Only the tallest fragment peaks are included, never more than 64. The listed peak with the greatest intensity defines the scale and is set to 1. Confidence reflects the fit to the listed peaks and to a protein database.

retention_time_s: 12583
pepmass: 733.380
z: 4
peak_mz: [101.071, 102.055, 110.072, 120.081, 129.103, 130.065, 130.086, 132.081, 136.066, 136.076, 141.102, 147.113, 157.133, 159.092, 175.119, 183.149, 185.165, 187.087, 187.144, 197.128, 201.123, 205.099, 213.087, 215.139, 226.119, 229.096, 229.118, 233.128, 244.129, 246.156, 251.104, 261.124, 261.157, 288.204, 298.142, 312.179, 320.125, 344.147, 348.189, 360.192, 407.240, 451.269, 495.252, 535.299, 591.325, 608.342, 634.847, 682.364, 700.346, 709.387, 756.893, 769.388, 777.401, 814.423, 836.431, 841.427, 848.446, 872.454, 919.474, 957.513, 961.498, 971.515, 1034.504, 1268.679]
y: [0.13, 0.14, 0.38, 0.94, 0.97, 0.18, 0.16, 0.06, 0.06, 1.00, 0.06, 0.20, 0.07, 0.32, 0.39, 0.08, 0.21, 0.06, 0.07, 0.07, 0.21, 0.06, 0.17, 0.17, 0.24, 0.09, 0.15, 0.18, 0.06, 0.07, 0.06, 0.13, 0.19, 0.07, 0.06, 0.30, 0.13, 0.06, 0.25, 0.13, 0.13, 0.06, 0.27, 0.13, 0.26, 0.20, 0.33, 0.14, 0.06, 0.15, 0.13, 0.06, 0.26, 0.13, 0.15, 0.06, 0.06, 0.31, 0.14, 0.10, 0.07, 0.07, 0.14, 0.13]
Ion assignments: 101.071 is immonium Q, 102.055 is immonium E, 110.072 is immonium H, 120.081 is immonium F, 129.103 is a2, 130.086 is y1-17, 136.076 is immonium Y, 147.113 is y1, 159.092 is immonium W, 187.144 is internal TL-28, 197.128 is internal TL-18, 215.139 is internal TL, 233.128 is internal PY-28, 244.129 is y2-17, 261.124 is internal PY, 261.157 is y2, 348.189 is y3, 360.192 is internal PYV, 407.240 is b4, 495.252 is y4, 535.299 is b5, 591.325 is y5-17, 608.342 is y5, 682.364 is b6, 700.346 is b13^2, 709.387 is y6, 756.893 is b14^2, 769.388 is b7, 841.427 is b15-17^2, 872.454 is y7, 971.515 is y8
Likeliest peptide: GVLHQFSGTETNKIWPYVYTLFSNK picked at isotope +1
Match probability: 90%
Chemical formula: C138H201N33O38; Monoisotopic mass: 2928.4810 Da; Explained intensity: 63%; Species: Homo sapiens

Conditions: Organism of origin: Homo sapiens. Experimental condition: material: primary fibroblasts; treatment: interleukin 1-beta; extract: cytoplasmic fraction; method: Q Exactive, data-dependent, label-free. Proteins were cut into peptides with trypsin. Fragmentation mode: HCD.